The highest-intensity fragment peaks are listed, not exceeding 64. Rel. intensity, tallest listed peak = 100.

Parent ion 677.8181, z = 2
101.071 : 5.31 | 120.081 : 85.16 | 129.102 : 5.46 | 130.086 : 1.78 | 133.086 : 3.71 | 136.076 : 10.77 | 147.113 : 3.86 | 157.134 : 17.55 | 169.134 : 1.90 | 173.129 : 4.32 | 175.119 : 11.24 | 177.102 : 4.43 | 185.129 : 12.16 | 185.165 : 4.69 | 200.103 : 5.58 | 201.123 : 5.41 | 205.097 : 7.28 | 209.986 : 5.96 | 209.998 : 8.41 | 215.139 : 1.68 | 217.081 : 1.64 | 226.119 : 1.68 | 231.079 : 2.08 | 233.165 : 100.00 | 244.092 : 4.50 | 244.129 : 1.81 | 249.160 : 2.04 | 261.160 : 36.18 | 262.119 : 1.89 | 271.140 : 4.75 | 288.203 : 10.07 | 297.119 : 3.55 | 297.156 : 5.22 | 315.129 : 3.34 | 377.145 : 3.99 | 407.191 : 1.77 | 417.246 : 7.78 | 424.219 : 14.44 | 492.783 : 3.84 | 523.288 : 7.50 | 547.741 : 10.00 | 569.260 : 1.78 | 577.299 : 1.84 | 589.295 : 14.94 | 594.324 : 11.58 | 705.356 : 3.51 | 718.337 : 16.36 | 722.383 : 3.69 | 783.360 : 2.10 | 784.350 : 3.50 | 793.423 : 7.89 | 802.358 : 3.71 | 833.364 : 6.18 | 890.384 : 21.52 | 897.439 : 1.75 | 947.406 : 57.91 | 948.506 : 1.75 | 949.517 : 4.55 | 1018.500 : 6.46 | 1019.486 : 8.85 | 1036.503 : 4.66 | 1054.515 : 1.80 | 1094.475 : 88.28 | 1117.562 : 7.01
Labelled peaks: 233.165 (a2), 1094.475 (y10), 120.081 (immonium F), 947.406 (y9), 261.160 (b2), 890.384 (y8), 718.337 (y6), 589.295 (y5), 175.119 (y1), 288.203 (y2), 547.741 (y10(2+)), 417.246 (y3), 205.097 (int. FG), 833.364 (y7), 177.102 (int. FG-28), 377.145 (int. FGGD), 262.119 (int. FGG)
Leading candidate: FIFGGDEGDELR
Chance of being right: 99%
Not ruled out: none
Modifications: none
Monoisotopic mass: 1353.6201 Da
Explained intensity: 67%
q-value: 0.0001
Taxon: Synechocystis sp.
Neutral mass: 1353.622 Da
Order taken from the database: F1-I2, G8-D9

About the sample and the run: Organism: Synechocystis sp. PCC 6803 substr. GT-I. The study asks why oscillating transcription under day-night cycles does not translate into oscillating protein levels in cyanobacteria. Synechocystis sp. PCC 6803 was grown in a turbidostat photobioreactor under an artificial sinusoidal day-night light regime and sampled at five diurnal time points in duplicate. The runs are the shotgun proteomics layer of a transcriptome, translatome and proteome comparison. Sample conditions: strain: PCC 6803 substrain GT-I; material: cells; medium: BG-11; setting: turbidostat photobioreactor, artificial day-night light regime, 7% CO2. The protease used was trypsin. MS/MS on Q Exactive HF, fragmentation by HCD.